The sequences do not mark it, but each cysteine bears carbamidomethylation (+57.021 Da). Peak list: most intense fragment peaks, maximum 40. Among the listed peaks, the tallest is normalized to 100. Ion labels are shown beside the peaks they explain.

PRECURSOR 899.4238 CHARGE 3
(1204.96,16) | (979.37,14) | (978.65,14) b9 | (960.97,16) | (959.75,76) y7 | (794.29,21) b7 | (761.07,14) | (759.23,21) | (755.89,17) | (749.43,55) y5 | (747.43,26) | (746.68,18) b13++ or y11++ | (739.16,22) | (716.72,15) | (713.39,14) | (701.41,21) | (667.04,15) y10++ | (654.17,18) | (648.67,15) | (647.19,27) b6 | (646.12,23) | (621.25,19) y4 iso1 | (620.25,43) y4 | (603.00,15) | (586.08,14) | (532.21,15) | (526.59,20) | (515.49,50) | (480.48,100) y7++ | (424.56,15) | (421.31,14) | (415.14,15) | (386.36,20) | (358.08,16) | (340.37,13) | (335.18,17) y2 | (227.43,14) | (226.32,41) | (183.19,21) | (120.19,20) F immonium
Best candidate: KCGETAFIAPQCEMIPIEWVCR isolated at M+1, 0.80; else KCGETAFIAPQ(+0.98)CEMIPIEWVCR, 0.05
Either deamidation, or the instrument picked a heavier isotope.
Observed mass: 2695.250 Da (M+1 peak)

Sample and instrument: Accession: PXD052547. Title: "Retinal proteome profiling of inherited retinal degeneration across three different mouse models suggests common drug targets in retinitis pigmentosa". The sample under study is from Mus musculus. Experimental condition: material: retina; genotype: RhoP23H/WT heterozygous; health: retinitis pigmentosa model (autosomal dominant). Protein cleavage by trypsin. Run on Orbitrap Fusion Lumos, fragmented with HCD. The fragment scans are low resolution (about ±0.5 m/z).